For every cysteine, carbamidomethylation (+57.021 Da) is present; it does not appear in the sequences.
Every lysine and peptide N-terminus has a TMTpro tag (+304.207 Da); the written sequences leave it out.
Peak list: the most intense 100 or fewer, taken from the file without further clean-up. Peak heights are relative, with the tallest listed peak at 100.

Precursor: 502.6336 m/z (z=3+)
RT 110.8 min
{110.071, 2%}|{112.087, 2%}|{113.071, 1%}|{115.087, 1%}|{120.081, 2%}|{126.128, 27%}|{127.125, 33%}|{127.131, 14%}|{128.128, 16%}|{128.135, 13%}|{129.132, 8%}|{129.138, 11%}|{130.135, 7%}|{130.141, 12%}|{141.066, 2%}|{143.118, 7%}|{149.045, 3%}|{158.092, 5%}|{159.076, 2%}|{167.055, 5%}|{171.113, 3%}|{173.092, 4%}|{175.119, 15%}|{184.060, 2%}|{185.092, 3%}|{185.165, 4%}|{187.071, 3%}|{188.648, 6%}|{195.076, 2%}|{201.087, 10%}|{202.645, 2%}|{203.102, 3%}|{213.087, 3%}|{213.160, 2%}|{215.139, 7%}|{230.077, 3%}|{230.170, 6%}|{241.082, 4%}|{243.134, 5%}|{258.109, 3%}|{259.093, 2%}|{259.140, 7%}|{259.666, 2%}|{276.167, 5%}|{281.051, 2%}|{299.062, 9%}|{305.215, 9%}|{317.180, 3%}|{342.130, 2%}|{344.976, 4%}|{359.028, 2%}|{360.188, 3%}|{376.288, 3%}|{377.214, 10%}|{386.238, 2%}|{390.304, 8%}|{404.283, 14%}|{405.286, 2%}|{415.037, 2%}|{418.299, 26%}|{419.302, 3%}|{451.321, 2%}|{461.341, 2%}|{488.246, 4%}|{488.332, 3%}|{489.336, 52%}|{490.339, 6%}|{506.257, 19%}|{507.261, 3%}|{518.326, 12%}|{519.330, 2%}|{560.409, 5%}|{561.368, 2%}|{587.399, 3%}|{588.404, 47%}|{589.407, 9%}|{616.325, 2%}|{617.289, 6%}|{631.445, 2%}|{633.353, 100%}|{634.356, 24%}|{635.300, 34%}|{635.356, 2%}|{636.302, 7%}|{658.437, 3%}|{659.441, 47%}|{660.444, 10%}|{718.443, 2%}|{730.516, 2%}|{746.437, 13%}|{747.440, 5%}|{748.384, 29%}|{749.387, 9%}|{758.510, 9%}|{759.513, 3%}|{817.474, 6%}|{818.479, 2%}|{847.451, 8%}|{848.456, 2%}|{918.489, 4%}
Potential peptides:
  IAVAVLEETTR: very high, 99%
PTMs: only the fixed ones; Monoisotopic mass: 1504.8785 Da; Precursor mass error: +0.3 ppm; Intensity explained: 67%; Backbone bonds with an ion: 10 of 10; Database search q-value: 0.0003; Precursor neutral mass: 1504.879 Da
Explained peaks: immonium R-NH3 at 112.09 | reporter at 126.13 | reporter at 127.13 | reporter at 127.13 | reporter at 128.13 | reporter at 128.14 | reporter at 129.13 | reporter at 129.14 | reporter at 130.14 | reporter at 130.14 | int(AV-CO) at 143.12 | y1-NH3 at 158.09 | int(AV) at 171.11 | y1 at 175.12 | int(TT-H2O) at 185.09 | int(VL-CO) at 185.17 | int(TT) at 203.10 | int(VL) at 213.16 | int(LE-CO) at 215.14 | int(EE-H2O) at 241.08 | int(LE) at 243.13 | int(EE) at 259.09 | y2-NH3 at 259.14 | y2 at 276.17 | cleaved tag at 305.22 | y3-NH3 at 360.19 | y3 at 377.21 | a1 at 390.30 | b1 at 418.30 | b1 M+1 at 419.30 | a2 at 461.34 | y4-H2O at 488.25 | b2 at 489.34 | b2 M+1 at 490.34 | y4 at 506.26 | y4 M+1 at 507.26 | a3 at 560.41 | b3 at 588.40 | b3 M+1 at 589.41 | y5-H2O at 617.29 | a4 at 631.45 | y5 at 635.30 | y5 M+1 at 636.30 | b4 at 659.44 | b4 M+1 at 660.44 | a5 at 730.52 | y6 at 748.38 | y6 M+1 at 749.39 | b5 at 758.51 | b5 M+1 at 759.51 | y7 at 847.45 | y7 M+1 at 848.46 | y8 at 918.49

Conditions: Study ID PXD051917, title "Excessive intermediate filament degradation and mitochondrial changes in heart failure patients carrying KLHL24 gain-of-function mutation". The analysed material came from Homo sapiens. Protease for the digest: trypsin. The instrument in this experiment was Orbitrap Exploris 480; ions were fragmented by HCD.